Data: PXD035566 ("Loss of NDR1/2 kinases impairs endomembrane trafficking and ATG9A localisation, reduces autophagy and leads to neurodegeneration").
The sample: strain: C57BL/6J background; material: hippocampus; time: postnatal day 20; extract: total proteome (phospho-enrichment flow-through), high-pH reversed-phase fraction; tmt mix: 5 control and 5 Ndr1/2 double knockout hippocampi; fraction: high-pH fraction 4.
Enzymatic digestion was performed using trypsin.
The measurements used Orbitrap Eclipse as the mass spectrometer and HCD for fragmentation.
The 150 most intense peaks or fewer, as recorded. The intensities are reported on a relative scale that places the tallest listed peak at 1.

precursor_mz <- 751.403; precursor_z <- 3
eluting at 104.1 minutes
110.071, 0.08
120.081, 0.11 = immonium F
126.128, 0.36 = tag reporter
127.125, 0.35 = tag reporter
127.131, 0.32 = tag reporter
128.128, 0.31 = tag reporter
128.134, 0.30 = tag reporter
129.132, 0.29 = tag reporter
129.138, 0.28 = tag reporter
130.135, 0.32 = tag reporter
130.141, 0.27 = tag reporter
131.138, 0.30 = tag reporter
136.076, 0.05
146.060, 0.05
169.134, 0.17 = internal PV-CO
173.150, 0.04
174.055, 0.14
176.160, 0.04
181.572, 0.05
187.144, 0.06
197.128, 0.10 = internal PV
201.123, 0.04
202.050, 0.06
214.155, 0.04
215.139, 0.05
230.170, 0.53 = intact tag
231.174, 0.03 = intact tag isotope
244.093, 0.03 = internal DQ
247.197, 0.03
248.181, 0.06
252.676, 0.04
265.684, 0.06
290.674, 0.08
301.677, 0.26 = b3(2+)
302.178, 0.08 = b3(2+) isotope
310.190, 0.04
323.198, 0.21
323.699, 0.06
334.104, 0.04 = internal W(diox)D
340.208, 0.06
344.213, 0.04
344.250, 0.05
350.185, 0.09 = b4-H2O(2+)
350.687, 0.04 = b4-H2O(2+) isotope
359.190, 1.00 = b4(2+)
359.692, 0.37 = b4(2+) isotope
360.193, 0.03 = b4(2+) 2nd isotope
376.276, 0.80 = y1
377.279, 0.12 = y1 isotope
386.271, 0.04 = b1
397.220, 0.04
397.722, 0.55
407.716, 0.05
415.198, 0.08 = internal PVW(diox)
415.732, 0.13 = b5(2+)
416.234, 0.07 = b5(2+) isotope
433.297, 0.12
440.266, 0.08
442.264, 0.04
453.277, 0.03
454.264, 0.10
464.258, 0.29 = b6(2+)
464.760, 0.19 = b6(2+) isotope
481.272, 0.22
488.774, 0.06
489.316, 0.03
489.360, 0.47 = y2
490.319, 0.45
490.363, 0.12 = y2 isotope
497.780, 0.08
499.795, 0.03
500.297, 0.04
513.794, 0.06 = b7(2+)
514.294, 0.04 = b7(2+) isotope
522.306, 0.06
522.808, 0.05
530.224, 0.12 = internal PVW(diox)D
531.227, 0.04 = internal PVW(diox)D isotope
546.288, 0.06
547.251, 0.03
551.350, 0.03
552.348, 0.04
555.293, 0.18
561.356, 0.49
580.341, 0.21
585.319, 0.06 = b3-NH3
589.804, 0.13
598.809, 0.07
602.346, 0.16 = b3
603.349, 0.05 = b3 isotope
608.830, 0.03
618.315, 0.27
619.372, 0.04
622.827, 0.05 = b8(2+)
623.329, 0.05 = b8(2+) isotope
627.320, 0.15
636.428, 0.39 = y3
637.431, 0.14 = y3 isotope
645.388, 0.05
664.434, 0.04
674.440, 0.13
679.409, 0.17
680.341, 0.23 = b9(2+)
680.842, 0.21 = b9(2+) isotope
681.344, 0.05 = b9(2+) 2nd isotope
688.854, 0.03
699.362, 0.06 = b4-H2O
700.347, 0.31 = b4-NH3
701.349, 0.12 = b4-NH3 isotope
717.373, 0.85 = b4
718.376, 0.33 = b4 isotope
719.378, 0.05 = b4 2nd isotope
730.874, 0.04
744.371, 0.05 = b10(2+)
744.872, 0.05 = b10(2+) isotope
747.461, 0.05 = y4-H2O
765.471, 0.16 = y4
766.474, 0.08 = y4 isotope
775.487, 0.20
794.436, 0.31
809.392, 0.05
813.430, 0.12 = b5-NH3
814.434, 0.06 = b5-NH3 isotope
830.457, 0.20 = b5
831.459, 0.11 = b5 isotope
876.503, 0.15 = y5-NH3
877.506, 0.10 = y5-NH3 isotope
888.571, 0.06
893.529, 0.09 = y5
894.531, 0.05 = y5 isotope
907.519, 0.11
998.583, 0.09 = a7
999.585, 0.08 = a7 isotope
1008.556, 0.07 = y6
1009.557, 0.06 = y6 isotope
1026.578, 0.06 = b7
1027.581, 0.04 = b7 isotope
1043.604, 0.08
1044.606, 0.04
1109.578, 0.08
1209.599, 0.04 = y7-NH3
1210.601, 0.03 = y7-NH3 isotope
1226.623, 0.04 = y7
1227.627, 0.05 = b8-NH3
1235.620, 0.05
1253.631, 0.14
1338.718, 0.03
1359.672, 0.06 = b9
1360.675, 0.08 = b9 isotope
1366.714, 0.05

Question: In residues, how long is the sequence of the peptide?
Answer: It contains 14 residues.

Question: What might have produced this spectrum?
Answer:
#1 (tmt)-RTDDIPVW(diox)DQEFLK(tmt) (prob. 0.90)